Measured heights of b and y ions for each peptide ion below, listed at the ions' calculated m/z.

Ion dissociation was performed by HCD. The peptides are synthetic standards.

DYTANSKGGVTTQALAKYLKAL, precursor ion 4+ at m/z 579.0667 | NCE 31
132.102 320 y1
203.139 164 y2
279.098 229 b2
331.234 60 y3
380.145 58 b3
460.302 21 y8++
495.821 28 y9++
559.850 25 y10++
583.680 38 y17+++
607.381 40 y5
610.374 55 y11++
621.695 179 y18+++
645.374 382 y19+++
660.898 89 y12++
679.056 999 y20+++
735.476 40 y6
767.454 97 y15++
806.513 63 y7

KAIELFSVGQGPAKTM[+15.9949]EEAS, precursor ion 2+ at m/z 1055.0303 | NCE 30
200.139 92 b2
313.223 536 b3
442.266 458 b4
555.350 698 b5
683.255 136 y6
702.419 736 b6
764.430 205 b15++
789.451 412 b7
811.350 217 y7
837.948 265 b16++
888.519 885 b8
902.469 183 b17++
966.990 530 b18++
979.440 315 y9
1002.509 999 b19++
1036.462 808 y10
1073.599 550 b10
1130.620 236 b11
1221.542 800 y12
1298.710 167 b13
1320.610 212 y13
1407.642 237 y14
1426.805 155 b14

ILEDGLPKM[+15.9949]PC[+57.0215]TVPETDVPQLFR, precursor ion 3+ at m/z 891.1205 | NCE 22
175.119 14 y1
227.175 109 b2
322.187 16 y2
330.695 25 y5++
356.218 44 b3
380.229 3 y6++
435.271 7 y3
471.245 40 b4
528.266 97 b5
555.797 3 b10++
563.330 4 y4
601.314 999 y10++
635.812 26 b11++
641.350 290 b6
650.848 57 y11++
660.383 180 y5
686.336 96 b12++
735.870 244 b13++
738.403 11 b7
759.451 45 y6
784.397 11 b14++
829.914 37 y14++
848.918 11 b15++
866.498 8 b8
874.478 42 y7
899.442 9 b16++
903.432 5 y15++
956.955 12 b17++
967.479 5 y16++
975.526 59 y8
1006.489 24 b18++
1013.534 40 b9
1016.006 209 y17++
1072.548 10 y18++
1101.058 31 y19++
1104.568 28 y9
1158.572 34 y20++
1201.621 761 y10
1223.093 56 y21++
1270.617 7 b11
1279.635 5 y22++
1300.690 23 y11
1371.665 24 b12
1401.737 11 y12
1470.733 156 b13
1658.821 7 y14

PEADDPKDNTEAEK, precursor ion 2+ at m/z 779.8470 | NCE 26
147.113 66 y1
227.103 138 b2
276.155 65 y2
298.140 65 b3
347.193 95 y3
413.167 149 b4
476.235 13 y4
516.254 73 y9++
528.194 894 b5
573.767 16 y10++
577.283 12 y5
631.281 23 y11++
642.273 14 b12++
666.799 399 y12++
691.326 117 y6
706.794 128 b13++
731.321 121 y13++
753.341 42 b7
806.353 56 y7
868.368 73 b8
934.448 14 y8
982.411 14 b9
1031.500 999 y9
1146.527 101 y10
1212.501 68 b11
1261.554 59 y11
1283.539 64 b12
1332.591 78 y12
1412.581 67 b13

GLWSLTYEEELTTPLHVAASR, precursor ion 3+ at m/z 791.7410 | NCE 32
171.113 93 b2
175.119 48 y1
262.151 62 y2
320.680 77 y6++
333.188 66 y3
357.192 104 b3
377.222 23 y7++
404.225 266 y4
425.748 154 y8++
444.224 103 b4
476.272 66 y9++
503.294 190 y5
526.796 52 y10++
557.308 29 b5
583.338 54 y11++
640.353 223 y6
647.859 73 y12++
658.356 31 b6
712.381 99 y13++
753.437 40 y7
776.902 140 y14++
850.489 999 y8
858.434 139 y15++
908.957 194 y16++
951.537 425 y9
965.499 69 y17++
1009.015 120 y18++
1052.585 600 y10
1102.055 40 y19++
1165.669 254 y11
1294.711 157 y12
1423.754 111 y13
1552.797 65 y14
1715.860 17 y15